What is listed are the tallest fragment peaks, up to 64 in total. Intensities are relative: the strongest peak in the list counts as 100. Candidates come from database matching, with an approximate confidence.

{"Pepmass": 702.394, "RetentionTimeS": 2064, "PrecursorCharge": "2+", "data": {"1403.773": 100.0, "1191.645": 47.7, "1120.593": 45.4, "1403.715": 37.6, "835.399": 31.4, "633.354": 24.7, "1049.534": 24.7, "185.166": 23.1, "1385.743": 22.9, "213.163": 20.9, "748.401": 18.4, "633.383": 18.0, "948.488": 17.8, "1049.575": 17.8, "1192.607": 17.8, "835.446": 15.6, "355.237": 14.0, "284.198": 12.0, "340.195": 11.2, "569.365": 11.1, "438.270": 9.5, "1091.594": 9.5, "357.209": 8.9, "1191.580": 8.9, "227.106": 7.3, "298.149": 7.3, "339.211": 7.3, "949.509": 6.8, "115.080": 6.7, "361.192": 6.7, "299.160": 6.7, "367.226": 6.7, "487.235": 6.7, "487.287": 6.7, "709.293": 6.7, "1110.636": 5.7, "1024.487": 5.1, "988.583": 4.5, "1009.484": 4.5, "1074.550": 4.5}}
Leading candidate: IVAATLSDPELFK
Confidence: confident
Molecular formula: C65H106N14O20
Backbone bonds with an ion: 7 of 12
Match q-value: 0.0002
Protein: Aspartate aminotransferase, cytoplasmic (Got1, P05201)
Taxon: Mus musculus
Measured neutral mass: 1402.773 Da
Order not fixed by the main ion series: I1-V2, P9-K13
Peak annotations: a2 (185.166), b2 (213.163), b3 (284.198), b4 (355.237), b5-18 (438.270), b6 (569.365), y5 (633.354), y6 (748.401), y8 (948.488), y9 (1049.534), y10 (1120.593), y11 (1191.645), parent (1403.773)

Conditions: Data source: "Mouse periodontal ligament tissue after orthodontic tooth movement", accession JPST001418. Organism(s): Mus musculus. Sample conditions: strain: C57BL/6J; material: periodontal ligament, mesial side (compression); treatment: orthodontic tooth movement (Ni-Ti coil spring, 25 gf); time: 14 days. The sample was digested using trypsin. The instrument was TripleTOF 5600.